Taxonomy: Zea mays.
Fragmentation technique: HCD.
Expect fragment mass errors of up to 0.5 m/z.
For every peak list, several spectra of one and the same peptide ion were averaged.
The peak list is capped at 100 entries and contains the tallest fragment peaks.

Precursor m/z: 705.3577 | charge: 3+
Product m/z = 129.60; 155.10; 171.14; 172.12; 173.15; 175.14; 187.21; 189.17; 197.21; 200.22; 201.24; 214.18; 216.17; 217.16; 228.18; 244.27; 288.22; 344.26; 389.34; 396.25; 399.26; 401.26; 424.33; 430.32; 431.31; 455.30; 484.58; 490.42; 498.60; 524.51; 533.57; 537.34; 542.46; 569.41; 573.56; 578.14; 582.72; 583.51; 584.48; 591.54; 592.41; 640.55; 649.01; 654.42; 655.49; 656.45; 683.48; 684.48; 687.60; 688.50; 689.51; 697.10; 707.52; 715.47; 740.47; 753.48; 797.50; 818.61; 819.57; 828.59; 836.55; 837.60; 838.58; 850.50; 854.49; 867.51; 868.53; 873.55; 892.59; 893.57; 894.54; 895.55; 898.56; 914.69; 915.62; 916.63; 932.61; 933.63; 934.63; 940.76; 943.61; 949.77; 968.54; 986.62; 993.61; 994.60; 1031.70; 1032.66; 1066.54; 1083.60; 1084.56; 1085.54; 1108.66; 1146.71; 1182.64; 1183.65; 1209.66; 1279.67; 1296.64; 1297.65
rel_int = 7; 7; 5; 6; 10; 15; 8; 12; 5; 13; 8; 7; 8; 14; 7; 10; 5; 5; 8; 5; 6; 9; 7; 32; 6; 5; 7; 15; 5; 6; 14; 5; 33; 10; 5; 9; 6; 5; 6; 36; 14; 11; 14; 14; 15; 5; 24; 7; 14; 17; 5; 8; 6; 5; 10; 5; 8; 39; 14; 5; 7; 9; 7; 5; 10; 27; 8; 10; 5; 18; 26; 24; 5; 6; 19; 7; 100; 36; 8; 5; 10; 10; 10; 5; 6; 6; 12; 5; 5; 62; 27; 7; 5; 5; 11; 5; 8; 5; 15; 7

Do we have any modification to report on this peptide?
The answer is no.

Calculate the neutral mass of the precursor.
2113.051 Da, i.e. (m/z − 1.00728) × 3.

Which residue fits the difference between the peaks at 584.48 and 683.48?
Delta = 99.00; match: valine (V) (residue mass 99.07).

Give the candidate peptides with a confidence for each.
- SEGRPGVGGGNDVNINTTTIR, probability 99%

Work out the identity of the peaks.
- 175.14: y1
- 288.22: y2
- 389.34: y3
- 490.42: y4
- 591.54: y5
- 818.61: y7
- 932.61: y8
- 1031.70: y9
- 1146.71: y10
- 949.77: y19^2
- 217.16: b2
- 430.32: b4
- 584.48: b6
- 683.48: b7
- 740.47: b8
- 797.50: b9
- 399.26: b9^2
- 854.49: b10
- 968.54: b11
- 1083.60: b12
- 542.46: b12^2
- 1182.64: b13
- 1296.64: b14
- 649.01: b14^2
- 915.62: y8-NH3
- 836.55: b10-H2O
- 1066.54: b12-NH3
- 533.57: b12-H2O^2
- 1279.67: b14-NH3
- 189.17: a2
- 655.49: a7
- 431.31: b4 M+1
- 592.41: y5 M+1
- 684.48: b7 M+1
- 819.57: y7 M+1
- 916.63: y8-NH3 M+1
- 933.63: y8 M+1
- 1032.66: y9 M+1
- 1084.56: b12 M+1
- 1183.65: b13 M+1
- 1297.65: b14 M+1

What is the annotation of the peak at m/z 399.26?
Ion: b9^2. m/z: 399.26. Corresponds to the first 9 residues (SEGRPGVGG), charge 2+.